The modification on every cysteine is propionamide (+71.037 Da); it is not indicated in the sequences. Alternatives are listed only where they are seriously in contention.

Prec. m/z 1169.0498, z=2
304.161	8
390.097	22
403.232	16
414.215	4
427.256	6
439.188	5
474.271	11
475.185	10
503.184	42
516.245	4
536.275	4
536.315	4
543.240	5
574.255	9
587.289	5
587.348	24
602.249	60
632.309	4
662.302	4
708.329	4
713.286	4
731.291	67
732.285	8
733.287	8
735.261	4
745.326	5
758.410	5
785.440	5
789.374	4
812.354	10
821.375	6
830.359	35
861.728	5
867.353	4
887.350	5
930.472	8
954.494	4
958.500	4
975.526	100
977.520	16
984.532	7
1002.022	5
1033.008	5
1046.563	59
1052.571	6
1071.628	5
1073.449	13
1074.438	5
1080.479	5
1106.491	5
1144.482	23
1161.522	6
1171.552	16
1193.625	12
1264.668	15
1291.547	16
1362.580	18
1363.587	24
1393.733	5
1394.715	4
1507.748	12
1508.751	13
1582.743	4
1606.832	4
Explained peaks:
m/z 304.161: y2 +ER
m/z 403.232: y3 +V
m/z 474.271: y4 +A
m/z 587.348: y5 +L
m/z 975.526: y8 +PQY
m/z 1046.563: y9 +A
m/z 1193.625: y10 +F
m/z 1264.668: y11 +A
m/z 1393.733: y12 +E
m/z 1507.748: y13 +N
m/z 1606.832: y14 +V
m/z 390.097: b3 +[+27.9949]-DMD
m/z 503.184: b4 +L
m/z 602.249: b5 +V
m/z 731.291: b6 +E
m/z 830.359: b7 +V
m/z 1073.449: b9 +NE
m/z 1144.482: b10 +A
m/z 1291.547: b11 +F
m/z 1362.580: b12 +A
m/z 958.500: y8-NH3
m/z 713.286: b6-H2O
m/z 812.354: b7-H2O
m/z 475.185: a4
m/z 574.255: a5
m/z 1363.587: b12+i
m/z 1508.751: y13+i
Top candidate: [+27.9949]-DMDLVEVNEAFAPQYLAVER [very likely]
Modified residues: formylation on the N-terminus; Error: -6.2 ppm; Matched intensity: 75%; Bond coverage: 14 of 19; Source protein: 3-ketoacyl-CoA thiolase, mitochondrial (ACAA2, P42765); Species: Homo sapiens; Residues whose order the peaks leave open: D1-D3, P13-Y15, E19-R20

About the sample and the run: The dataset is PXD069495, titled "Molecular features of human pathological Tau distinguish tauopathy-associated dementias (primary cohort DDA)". Derived from Homo sapiens. Pathological Tau was isolated from post-mortem brains of people with different tauopathies (Alzheimer disease, familial AD, chronic traumatic encephalopathy, corticobasal degeneration, Pick's disease, progressive supranuclear palsy, dementia with Lewy bodies) and healthy controls to map disease-specific post-translational modifications. This subset holds data-dependent acquisition runs of sarkosyl-insoluble Tau fractions from Alzheimer disease and chronic traumatic encephalopathy cases. Recorded for this sample: material: cerebral cortex; clinical group: chronic traumatic encephalopathy; extract: sarkosyl-insoluble fraction. The enzyme used for digestion was trypsin. The instrument used was timsTOF Pro.